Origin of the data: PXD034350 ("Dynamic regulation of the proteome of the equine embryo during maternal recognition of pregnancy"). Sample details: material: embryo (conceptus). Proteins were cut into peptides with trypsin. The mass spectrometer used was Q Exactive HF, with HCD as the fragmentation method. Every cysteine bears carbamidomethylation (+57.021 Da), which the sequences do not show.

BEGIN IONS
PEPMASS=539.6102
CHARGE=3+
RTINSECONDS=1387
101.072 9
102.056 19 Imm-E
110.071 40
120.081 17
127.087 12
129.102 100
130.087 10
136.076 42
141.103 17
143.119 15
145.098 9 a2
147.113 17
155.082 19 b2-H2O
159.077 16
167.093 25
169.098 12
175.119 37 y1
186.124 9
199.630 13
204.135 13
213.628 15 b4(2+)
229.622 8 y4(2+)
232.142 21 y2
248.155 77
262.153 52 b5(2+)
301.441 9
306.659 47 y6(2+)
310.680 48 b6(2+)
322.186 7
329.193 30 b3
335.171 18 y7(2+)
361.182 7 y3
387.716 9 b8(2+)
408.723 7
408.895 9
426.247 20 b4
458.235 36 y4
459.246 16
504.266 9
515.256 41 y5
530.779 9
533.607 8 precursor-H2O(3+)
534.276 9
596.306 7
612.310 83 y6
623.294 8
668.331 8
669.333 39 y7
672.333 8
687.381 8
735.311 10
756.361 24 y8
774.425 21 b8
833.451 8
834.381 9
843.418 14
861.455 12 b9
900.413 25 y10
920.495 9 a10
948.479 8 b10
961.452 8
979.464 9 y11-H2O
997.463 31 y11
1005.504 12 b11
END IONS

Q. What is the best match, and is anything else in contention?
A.
* TARPPPPGSSGPGPEGR (very strong, 99%)

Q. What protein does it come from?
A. Synthesis of cytochrome C oxidase 1 (SCO1, F6SNL7), residues 70 to 86.

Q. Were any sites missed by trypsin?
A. It has none.

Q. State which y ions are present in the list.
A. y1, y2, y3, y4, y5, y6, y7, y8, y10 and y11.